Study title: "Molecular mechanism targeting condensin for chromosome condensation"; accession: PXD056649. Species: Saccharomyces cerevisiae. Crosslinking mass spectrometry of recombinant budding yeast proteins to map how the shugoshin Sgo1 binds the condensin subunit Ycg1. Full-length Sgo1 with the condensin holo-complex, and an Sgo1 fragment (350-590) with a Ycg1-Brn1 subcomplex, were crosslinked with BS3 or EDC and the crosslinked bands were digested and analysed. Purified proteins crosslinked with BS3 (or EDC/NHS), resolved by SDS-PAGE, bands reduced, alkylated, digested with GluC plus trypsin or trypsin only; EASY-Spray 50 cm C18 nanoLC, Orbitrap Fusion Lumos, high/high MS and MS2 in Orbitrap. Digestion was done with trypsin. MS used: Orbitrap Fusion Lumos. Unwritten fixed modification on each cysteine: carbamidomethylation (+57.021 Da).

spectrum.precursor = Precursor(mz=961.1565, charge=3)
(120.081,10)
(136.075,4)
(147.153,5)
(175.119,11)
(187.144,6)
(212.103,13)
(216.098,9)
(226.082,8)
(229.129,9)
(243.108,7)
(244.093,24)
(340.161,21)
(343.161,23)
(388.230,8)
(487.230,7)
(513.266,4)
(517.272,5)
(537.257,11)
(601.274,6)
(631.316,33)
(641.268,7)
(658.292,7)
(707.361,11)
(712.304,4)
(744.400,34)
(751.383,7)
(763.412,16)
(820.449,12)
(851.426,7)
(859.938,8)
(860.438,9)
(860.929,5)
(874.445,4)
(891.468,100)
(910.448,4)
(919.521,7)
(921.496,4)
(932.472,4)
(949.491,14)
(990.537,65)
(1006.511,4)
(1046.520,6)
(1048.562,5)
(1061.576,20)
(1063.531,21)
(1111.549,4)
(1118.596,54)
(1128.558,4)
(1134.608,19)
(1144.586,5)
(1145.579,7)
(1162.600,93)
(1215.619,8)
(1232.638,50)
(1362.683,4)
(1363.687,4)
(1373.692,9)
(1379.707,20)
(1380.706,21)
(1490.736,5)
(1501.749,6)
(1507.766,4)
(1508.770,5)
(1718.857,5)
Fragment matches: 175.119 is y1 +R | 388.230 is y3 +NV | 517.272 is y4 +E | 631.316 is y5 +N | 744.400 is y6 +I | 891.468 is y7 +F | 990.537 is y8 +V | 1061.576 is y9 +A | 1118.596 is y10 +G | 1232.638 is y11 +N | 1379.707 is y12 +F | 1128.558 is y20 2+ | 244.093 is b2 +NE | 343.161 is b3 +V | 513.266 is b5 +IG | 763.412 is b7 +IH | 949.491 is b8 +W | 1006.511 is b9 +G | 1063.531 is b10 +G | 1162.600 is b11 +V | 1373.692 is b13 +PN | 874.445 is y7-NH3 | 1215.619 is y11-NH3 | 1362.683 is y12-NH3 | 1490.736 is y13-H2O | 851.426 is y15-H2O 2+ | 226.082 is b2-H2O | 1144.586 is b11-H2O | 1145.579 is b11-NH3 | 216.098 is a2 | 921.496 is a8 | 1134.608 is a11 | 212.103 is int(PN) | 243.108 is int(NGA) | 120.081 is imm F | 1363.687 is y12-NH3 13C | 1380.706 is y12 13C
Leading candidate: NEVIGIHWGGVPNEFNGAVFINENVR - 0.90
PTMs: none | Elemental formula: C130H193N37O38 | Calculated mass: 2880.4307 Da | Precursor error: +5.9 ppm | Backbone bonds with an ion: 21 of 25 | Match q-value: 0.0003 | Protein match: Glutamyl endopeptidase (sspA, P0C1U8) | Protein's organism: Staphylococcus aureus | Precursor neutral mass: 2880.448 Da | Order taken from the database: N1-E2, I4-G5, P12-N13, N24-V25